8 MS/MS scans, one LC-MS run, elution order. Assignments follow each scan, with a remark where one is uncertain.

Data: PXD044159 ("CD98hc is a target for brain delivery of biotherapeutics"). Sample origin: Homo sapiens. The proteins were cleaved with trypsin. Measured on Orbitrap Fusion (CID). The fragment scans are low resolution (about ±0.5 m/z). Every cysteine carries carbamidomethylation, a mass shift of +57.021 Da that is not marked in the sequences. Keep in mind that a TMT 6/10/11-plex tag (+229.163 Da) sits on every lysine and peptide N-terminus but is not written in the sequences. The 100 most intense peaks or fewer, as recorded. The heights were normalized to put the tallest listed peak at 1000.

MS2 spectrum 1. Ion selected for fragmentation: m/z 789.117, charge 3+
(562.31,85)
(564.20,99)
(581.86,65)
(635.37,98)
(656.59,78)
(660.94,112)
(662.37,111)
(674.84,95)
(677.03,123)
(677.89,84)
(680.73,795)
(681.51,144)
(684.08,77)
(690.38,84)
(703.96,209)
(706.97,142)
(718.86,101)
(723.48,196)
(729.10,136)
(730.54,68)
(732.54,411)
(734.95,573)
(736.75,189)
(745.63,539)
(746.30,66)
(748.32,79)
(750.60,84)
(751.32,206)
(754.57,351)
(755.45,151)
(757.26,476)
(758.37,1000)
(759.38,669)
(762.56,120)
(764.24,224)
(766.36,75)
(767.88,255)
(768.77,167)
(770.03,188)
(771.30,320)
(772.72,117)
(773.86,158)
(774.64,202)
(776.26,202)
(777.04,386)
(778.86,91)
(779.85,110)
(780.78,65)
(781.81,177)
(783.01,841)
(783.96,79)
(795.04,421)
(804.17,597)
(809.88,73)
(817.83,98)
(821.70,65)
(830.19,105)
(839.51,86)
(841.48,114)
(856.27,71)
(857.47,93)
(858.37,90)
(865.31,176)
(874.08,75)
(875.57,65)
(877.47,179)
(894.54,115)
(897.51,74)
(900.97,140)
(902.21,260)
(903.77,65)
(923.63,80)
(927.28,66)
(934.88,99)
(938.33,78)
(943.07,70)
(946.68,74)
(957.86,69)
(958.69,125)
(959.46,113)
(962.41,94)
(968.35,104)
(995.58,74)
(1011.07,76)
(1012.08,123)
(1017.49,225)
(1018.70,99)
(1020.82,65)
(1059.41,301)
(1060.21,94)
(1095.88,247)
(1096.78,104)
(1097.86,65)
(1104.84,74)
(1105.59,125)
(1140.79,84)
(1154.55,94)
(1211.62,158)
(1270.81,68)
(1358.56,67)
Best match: RQPCVQALSHTVPVWK at M+1 98%
Chemical formula: C101[13C]8H176N28[15N]2O26S; Explained intensity: 27%; Neutral mass: 2364.329 Da (M+1 peak); Order not shown by the fragments: R1-P3, V5-Q6, A7-S9, P13-V14, W15-K16
Identified fragments:
  562.31 y2
  635.37 b9++
  684.08 y10++
  703.96 b10++
  754.57 b11++
  758.37 y4
  771.30 b4
  783.01 parent-H2O+++
  795.04 b12-H2O++
  804.17 b12++
  857.47 y5
  877.47 y13++
  902.21 b14++
  958.69 y6

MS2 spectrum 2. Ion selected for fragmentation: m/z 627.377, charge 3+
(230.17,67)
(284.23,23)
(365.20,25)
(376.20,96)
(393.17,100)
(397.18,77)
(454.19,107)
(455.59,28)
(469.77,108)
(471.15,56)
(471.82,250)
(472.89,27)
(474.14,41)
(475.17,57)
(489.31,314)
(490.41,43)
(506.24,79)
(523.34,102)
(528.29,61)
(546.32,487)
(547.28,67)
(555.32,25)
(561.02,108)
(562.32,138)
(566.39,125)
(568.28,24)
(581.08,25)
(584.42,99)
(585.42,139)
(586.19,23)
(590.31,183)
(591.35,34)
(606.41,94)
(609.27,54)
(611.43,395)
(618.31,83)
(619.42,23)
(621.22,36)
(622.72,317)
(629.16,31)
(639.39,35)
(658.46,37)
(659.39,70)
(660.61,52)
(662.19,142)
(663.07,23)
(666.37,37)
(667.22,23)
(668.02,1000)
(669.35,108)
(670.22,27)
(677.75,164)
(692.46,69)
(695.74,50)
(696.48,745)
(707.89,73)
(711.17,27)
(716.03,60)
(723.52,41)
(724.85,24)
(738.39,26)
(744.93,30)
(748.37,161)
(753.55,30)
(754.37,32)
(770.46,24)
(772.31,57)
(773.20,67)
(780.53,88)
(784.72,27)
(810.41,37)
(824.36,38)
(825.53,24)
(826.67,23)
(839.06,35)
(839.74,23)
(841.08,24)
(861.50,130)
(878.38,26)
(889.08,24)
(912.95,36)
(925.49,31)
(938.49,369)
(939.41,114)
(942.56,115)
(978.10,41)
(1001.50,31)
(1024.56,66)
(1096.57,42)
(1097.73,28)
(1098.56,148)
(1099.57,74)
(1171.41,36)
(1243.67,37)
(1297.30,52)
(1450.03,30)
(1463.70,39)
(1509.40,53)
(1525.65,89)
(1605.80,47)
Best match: GVP(ox)GLP(ox)GVP(ox)GLLGP(ox)K 70%
Neutral mass: 1879.109 Da
Identified fragments:
  376.20 y1
  469.77 b8++
  471.82 y7++
  489.31 y2
  490.41 y2 M+1
  546.32 y3
  547.28 y3 M+1
  606.41 y10++
  611.43 b11++
  659.39 y4
  668.02 b12++
  669.35 b5
  670.22 b5 M+1
  696.48 b13++
  748.37 y13++
  925.49 y7-NH3
  938.49 b8
  939.41 b8 M+1
  942.56 y7
  1024.56 y8-NH3
  1098.56 y9
  1099.57 y9 M+1

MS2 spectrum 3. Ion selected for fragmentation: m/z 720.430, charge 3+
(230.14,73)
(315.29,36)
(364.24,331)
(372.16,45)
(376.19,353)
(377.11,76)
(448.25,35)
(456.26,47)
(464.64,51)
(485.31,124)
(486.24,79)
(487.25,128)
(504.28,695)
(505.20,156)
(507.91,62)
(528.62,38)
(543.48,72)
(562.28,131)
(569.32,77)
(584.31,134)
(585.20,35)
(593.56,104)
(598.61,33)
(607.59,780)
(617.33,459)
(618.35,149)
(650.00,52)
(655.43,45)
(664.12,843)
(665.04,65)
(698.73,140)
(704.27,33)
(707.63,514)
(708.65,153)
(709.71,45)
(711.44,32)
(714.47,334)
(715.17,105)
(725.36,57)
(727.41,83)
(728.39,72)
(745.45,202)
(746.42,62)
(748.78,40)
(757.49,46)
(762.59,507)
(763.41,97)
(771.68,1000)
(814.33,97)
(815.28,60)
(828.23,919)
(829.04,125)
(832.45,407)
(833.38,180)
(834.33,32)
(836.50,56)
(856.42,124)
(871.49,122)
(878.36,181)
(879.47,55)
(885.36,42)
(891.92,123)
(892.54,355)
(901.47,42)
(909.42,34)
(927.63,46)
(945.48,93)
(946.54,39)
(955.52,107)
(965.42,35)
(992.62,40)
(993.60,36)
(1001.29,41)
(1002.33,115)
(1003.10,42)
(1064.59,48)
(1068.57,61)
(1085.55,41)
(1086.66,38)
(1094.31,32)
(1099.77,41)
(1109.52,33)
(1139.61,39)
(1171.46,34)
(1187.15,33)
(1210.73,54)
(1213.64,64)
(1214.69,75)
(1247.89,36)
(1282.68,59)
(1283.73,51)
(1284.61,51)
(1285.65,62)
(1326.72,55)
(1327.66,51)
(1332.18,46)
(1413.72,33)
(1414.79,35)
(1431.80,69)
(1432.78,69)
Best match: IRIDSLSAQ(deam)LSQLQK 40%; or IRIDSLSAQLSQ(deam)LQK 30%; or IRIDSLSAQLSQLQK at M+1 20%
Neutral mass: 2158.268 Da
Identified fragments for the leading candidate:
  315.29 a1
  364.24 b4++
  376.19 y1
  377.11 y1 M+1
  487.25 y2-NH3
  504.28 y2
  505.20 y2 M+1
  507.91 b7++
  584.31 a3
  607.59 b9++
  617.33 y3
  618.35 y3 M+1
  664.12 b10++
  707.63 b11++
  714.47 parent-H2O+++
  727.41 b4
  745.45 y4
  746.42 y4 M+1
  771.68 b12++
  814.33 b5 or y5-H2O
  828.23 b13++
  832.45 y5
  833.38 y5 M+1
  892.54 b14++
  945.48 y6
  946.54 y6 M+1
  1068.57 b8-NH3
  1085.55 b8
  1214.69 b9
  1414.79 b11
  1432.78 y11

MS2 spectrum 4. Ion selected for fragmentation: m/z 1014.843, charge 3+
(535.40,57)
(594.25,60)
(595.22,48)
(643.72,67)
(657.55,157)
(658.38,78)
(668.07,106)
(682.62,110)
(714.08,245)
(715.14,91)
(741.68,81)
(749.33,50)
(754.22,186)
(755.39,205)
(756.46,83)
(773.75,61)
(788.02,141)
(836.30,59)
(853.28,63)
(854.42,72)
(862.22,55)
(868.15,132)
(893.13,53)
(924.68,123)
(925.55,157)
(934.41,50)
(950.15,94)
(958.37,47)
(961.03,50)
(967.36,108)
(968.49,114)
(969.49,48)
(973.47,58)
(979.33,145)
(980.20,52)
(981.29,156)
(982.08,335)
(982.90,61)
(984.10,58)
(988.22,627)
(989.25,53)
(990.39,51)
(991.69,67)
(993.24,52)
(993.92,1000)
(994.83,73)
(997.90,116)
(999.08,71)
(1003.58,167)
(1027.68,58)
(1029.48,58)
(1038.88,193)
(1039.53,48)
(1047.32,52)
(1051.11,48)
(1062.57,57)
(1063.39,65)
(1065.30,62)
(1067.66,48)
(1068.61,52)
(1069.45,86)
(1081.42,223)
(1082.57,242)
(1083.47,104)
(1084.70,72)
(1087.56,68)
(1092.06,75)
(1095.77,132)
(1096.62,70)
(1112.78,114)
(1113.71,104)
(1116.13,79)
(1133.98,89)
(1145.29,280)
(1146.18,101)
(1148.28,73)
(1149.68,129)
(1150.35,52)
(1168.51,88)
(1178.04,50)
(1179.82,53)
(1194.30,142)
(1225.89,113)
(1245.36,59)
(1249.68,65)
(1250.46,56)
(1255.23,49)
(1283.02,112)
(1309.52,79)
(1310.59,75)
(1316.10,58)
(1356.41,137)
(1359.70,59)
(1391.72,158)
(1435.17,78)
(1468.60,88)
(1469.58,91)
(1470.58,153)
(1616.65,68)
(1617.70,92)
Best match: KFSTM(ox)PFLFCN(deam)INNVCNFASR 70%; or KFSTM(ox)PFLFCNIN(deam)NVCNFASR 10%
Neutral mass: 3041.507 Da
Identified fragments for the leading candidate:
  594.25 y5
  657.55 b7++
  714.08 b8++
  754.22 y6
  836.30 y7-NH3
  853.28 y7
  967.36 y8
  981.29 b12++
  1038.88 b13++
  1063.39 y9-H2O
  1069.45 b5
  1081.42 y9
  1095.77 b14++
  1145.29 b15++
  1194.30 y10
  1309.52 y11
  1310.59 y11 M+1
  1469.58 y12
  1616.65 y13

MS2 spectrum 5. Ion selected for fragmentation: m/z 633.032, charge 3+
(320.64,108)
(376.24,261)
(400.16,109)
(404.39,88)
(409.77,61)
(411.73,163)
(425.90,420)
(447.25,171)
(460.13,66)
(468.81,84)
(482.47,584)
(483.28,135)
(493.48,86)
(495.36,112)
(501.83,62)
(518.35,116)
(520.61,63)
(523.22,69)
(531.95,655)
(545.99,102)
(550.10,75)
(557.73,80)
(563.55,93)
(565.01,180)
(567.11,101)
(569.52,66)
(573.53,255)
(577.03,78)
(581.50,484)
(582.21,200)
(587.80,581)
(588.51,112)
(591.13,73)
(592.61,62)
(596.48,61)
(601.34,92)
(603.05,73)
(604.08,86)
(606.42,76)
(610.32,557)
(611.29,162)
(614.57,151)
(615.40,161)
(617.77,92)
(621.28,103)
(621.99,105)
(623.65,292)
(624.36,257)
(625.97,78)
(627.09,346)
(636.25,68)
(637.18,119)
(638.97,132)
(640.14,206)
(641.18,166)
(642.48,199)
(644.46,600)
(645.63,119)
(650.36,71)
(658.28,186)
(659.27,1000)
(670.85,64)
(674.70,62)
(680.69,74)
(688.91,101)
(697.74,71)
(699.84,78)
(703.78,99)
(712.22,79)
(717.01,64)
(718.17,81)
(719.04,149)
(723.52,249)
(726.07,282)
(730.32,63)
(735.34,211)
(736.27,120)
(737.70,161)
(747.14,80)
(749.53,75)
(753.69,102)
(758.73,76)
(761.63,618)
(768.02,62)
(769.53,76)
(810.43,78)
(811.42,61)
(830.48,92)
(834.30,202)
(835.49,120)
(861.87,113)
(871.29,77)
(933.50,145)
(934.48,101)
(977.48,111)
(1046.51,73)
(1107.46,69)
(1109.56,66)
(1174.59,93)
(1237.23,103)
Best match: CLHPLLVVVSCLTR at M+1 98%
Chemical formula: C81[13C]4H147N22[15N]O21S2; Explained intensity: 22%; Neutral mass: 1896.074 Da (M+1 peak); Order not shown by the fragments: C1-H3, P4-L5, S10-T13
Identified fragments:
  320.64 b3++
  425.90 b5++
  482.47 b6++
  531.95 b7++
  581.50 b8++
  636.25 y5
  640.14 b3
  735.34 y6
  736.27 y6 M+1
  834.30 y7
  835.49 y7 M+1
  861.87 b13++
  933.50 y8
  934.48 y8 M+1
  1046.51 y9

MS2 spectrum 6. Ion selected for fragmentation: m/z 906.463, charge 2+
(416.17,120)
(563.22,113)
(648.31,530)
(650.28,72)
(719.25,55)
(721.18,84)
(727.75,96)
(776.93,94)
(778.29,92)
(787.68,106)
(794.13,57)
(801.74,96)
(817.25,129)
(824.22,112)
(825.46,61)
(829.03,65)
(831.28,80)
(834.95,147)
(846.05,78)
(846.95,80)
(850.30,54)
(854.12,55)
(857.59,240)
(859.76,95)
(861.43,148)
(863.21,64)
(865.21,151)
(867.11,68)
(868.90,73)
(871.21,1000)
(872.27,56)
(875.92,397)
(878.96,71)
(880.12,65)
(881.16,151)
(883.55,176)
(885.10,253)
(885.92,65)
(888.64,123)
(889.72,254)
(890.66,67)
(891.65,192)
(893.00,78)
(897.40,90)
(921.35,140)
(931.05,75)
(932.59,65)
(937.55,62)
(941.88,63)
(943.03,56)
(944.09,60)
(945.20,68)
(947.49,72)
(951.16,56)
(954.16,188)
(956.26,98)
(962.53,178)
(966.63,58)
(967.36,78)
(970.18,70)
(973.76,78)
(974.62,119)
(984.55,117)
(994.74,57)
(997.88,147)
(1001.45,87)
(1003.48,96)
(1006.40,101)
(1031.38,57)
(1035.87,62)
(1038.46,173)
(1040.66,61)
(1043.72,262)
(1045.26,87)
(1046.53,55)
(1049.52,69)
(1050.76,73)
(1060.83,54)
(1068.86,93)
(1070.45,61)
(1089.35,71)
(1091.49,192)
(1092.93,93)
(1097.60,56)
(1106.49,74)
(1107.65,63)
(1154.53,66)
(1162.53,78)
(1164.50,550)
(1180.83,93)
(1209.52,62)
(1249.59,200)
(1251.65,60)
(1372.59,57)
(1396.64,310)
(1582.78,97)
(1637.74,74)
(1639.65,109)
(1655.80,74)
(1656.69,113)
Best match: WFSAGLASN(deam)SSWLR 99%
Chemical formula: C81[13C]4H123N20[15N]O23; Explained intensity: 24%; Neutral mass: 1810.911 Da; Order not shown by the fragments: S11-L13
Identified fragments:
  416.17 b1
  563.22 b2
  648.31 y5
  650.28 b3
  778.29 b5
  850.30 y7
  897.40 parent-H2O++
  921.35 y8
  962.53 b7
  1049.52 b8
  1091.49 y10
  1162.53 y11
  1164.50 b9
  1249.59 y12
  1251.65 b10
  1396.64 y13
  1637.74 b13

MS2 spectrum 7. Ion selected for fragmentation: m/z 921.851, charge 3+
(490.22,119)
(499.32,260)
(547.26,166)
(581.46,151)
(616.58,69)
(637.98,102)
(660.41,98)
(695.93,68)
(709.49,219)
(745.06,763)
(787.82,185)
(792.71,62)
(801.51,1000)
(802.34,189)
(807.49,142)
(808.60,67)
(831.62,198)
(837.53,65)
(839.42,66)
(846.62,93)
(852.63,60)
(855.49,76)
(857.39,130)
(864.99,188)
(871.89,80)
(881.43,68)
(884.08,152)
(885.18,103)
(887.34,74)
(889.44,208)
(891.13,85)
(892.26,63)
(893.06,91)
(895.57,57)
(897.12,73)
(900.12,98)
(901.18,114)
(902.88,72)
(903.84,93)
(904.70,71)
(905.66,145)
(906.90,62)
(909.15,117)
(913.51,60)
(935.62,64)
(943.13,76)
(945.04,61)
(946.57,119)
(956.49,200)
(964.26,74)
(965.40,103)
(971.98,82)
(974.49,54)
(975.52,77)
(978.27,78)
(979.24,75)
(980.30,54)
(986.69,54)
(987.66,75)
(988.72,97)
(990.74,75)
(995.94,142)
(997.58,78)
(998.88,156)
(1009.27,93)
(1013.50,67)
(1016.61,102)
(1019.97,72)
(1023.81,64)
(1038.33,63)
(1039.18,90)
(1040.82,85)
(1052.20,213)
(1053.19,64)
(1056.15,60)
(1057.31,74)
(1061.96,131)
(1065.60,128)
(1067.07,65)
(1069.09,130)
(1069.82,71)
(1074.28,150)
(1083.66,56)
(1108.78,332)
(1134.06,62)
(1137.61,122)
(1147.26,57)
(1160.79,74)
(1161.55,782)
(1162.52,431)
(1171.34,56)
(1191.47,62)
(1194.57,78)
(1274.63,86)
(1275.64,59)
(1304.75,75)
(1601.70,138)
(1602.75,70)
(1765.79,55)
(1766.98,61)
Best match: RFLVHDSFWALPEQFLGNK at M+1 98%
Chemical formula: C126[13C]8H198N30[15N]2O31; Explained intensity: 45%; Neutral mass: 2762.531 Da (M+1 peak); Order not shown by the fragments: R1-V4, H5-D6, S7-W9, P12-E13, N18-K19
Identified fragments:
  490.22 y2
  499.32 b6++
  547.26 y3
  581.46 y8++
  637.98 y9++
  660.41 y4
  709.49 b9++
  745.06 b10++
  801.51 b11++
  807.49 y5
  808.60 y5 M+1
  905.66 b13-H2O++
  935.62 y6
  997.58 b6
  1009.27 y15++
  1052.20 b15++
  1108.78 b16++
  1161.55 y8
  1162.52 y8 M+1
  1274.63 y9
  1275.64 y9 M+1
  1601.70 b11
  1602.75 b11 M+1
  1765.79 y13
  1766.98 y13 M+1

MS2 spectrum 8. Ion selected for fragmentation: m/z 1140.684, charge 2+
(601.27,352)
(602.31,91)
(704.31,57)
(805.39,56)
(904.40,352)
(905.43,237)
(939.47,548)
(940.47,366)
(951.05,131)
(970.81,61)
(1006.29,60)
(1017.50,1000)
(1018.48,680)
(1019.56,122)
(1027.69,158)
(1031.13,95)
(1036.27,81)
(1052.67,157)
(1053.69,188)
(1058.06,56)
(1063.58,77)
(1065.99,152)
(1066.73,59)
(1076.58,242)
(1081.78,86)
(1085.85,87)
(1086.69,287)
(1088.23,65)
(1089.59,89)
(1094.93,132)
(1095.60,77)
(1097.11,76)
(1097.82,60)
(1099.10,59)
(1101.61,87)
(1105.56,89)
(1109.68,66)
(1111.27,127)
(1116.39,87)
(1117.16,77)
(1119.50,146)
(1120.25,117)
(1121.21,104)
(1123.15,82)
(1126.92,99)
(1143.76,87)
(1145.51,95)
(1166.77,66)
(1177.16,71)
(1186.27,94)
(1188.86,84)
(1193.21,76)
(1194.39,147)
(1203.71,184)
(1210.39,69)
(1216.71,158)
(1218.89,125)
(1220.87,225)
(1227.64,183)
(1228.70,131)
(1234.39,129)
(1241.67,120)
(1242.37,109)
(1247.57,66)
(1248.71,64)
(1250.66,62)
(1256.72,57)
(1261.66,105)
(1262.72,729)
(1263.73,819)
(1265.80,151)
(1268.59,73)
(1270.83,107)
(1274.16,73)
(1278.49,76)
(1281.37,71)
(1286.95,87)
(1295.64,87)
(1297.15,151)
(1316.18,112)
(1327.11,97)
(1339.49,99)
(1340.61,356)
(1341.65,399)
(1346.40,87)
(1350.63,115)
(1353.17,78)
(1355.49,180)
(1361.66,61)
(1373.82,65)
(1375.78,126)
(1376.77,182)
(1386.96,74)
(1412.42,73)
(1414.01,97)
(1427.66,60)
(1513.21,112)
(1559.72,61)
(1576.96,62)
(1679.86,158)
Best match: SLCNTVIPIIPLQ(deam)PQK 55%; or SLCNTVIPIIPLQPQK at M+1 20%
Neutral mass: 2279.353 Da
Identified fragments for the leading candidate:
  601.27 y3
  602.31 y3 M+1
  704.31 b4
  805.39 b5
  904.40 b6
  905.43 b6 M+1
  1017.50 b7
  1018.48 b7 M+1
  1053.69 y7
  1166.77 y8
  1227.64 b9
  1228.70 b9 M+1
  1263.73 y9
  1340.61 b10
  1376.77 y10
  1576.96 y12
  1679.86 b13